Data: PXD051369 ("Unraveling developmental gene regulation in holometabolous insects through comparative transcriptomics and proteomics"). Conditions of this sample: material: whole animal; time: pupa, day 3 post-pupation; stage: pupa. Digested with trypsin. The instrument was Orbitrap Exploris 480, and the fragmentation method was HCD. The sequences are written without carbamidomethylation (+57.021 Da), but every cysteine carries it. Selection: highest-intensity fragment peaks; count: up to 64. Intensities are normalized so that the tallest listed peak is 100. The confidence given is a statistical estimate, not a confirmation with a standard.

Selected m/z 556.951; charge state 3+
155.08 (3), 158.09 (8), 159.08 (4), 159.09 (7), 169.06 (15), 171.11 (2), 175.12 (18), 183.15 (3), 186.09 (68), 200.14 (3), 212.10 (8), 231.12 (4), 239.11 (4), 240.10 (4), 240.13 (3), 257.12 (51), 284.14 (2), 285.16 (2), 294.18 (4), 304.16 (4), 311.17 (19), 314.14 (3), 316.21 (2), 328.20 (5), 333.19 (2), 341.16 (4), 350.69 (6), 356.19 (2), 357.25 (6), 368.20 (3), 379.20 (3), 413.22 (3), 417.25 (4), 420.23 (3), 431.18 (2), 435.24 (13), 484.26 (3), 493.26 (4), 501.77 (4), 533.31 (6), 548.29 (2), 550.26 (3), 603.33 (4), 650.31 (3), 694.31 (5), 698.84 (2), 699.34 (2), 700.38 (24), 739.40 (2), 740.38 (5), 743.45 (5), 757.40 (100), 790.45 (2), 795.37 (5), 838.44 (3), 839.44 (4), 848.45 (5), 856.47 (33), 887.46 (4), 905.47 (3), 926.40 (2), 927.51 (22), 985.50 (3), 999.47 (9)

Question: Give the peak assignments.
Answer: {"y1-NH3": 158.09, "y1": 175.12, "y3": 435.24, "b5": 533.31, "y4": 550.26, "y6": 694.31, "b7": 743.45, "y7": 795.37, "b8-H2O": 856.47, "y8": 926.40}

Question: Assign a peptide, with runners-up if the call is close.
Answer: {"KLYAGPIMTGSDPYR": "99%"}

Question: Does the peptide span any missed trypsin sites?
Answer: 1 in total, after K1.

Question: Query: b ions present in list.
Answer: b5 and b7.